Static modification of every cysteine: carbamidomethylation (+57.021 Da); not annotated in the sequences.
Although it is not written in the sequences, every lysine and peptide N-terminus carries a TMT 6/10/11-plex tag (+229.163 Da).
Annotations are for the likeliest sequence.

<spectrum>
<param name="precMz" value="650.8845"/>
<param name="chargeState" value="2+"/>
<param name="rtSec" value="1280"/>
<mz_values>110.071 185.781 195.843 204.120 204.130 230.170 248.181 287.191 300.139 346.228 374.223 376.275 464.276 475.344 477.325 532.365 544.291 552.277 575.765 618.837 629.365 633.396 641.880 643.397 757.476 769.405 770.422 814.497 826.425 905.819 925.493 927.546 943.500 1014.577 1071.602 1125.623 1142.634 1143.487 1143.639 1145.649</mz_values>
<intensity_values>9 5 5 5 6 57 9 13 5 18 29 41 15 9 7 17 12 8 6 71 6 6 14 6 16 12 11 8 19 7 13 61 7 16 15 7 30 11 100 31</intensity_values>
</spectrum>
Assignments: 230.170 -> tag ion, 287.191 -> b1+, 346.228 -> a2+, 374.223 -> b2+, 376.275 -> y1+, 464.276 -> y7++, 475.344 -> y2+, 532.365 -> y3+, 544.291 -> b4+, 552.277 -> P(ox)GPQGV internal, 641.880 -> prec-H2O++, 643.397 -> y4-NH3+, 757.476 -> y5+, 769.405 -> b6+, 814.497 -> y6+, 826.425 -> b7+, 925.493 -> b8+, 927.546 -> y7+, 1014.577 -> y8+
Candidate: GSP(ox)GPQGVK
Match confidence: 90%
Molecular formula: C51[13C]8H99N13[15N]2O17
Bonds covered: 7 of 8
Source protein: Collagen type III alpha 1 chain (COL3A1, A0ABI7YMF6)
Protein positions: 974-982
Species: Felis catus
Stretches of unproven order: P5-Q6

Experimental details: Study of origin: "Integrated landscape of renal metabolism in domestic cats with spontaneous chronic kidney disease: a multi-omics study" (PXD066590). Sample: Felis catus. Conditions of this sample: material: kidney medulla. Proteolytic enzyme: trypsin. The data come from Orbitrap Fusion Lumos.